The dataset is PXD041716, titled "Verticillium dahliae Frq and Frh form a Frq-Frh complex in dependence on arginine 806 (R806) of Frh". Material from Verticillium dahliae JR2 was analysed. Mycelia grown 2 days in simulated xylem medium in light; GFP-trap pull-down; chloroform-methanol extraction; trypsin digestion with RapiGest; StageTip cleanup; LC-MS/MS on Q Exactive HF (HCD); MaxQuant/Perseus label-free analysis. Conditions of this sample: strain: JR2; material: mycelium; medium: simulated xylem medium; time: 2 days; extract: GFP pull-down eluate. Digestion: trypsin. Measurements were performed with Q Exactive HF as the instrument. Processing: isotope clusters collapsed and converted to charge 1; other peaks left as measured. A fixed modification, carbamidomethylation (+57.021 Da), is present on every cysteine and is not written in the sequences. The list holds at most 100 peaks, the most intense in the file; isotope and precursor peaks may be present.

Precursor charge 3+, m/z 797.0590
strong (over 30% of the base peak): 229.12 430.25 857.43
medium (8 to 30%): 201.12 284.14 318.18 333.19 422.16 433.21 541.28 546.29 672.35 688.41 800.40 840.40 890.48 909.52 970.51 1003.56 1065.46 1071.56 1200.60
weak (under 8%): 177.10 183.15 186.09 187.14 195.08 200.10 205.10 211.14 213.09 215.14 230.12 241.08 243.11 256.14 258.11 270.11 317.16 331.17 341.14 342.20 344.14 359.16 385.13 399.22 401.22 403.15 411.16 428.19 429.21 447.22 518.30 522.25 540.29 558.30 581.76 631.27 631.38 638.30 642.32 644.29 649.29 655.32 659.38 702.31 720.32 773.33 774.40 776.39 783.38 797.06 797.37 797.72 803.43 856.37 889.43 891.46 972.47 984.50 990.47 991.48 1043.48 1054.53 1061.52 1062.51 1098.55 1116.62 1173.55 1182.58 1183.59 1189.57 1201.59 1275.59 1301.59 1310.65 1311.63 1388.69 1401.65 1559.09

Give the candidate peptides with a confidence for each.
VEIGFLDDTAQETLGQNQPWK (99%)

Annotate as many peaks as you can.
177.10 is int(GF-28), 186.09 is int(GQ), 187.14 is int(TL-28), 200.10 is int(AQ), 201.12 is a2, 205.10 is int(GF), 215.14 is int(TL), 229.12 is b2, 243.11 is int(QN), 256.14 is int(PW-28), 258.11 is int(QE), 284.14 is int(PW), 318.18 is int(IGF), 333.19 is y2, 341.14 is int(QET-18), 342.20 is b3, 344.14 is int(LDD), 359.16 is int(QET), 399.22 is b4, 403.15 is int(DDTA), 428.19 is int(GQNQ), 429.21 is y7^2, 430.25 is y3, 433.21 is int(GFLD), 447.22 is int(EIGF), 518.30 is a5, 540.29 is y4-18, 541.28 is y4-17, 546.29 is b5, 558.30 is y4, 631.38 is a6, 655.32 is y5-17, 659.38 is b6, 672.35 is y5, 774.40 is b7, 783.38 is y6-17, 797.06 is precursor^3, 800.40 is y6, 840.40 is y7-17, 857.43 is y7, 889.43 is b8, 970.51 is y8, 972.47 is b9-18, 990.47 is b9, 1054.53 is y9-17, 1061.52 is b10, 1071.56 is y9, 1182.58 is y10-18, 1189.57 is b11, 1200.60 is y10, 1301.59 is b12-17, 1310.65 is y11-18, 1311.63 is y11-17, 1401.65 is b13-18

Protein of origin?
Saccharopine dehydrogenase [NADP(+), L-glutamate-forming] (BJF96_g1439, A0A2J8FL64), residues 259 to 279.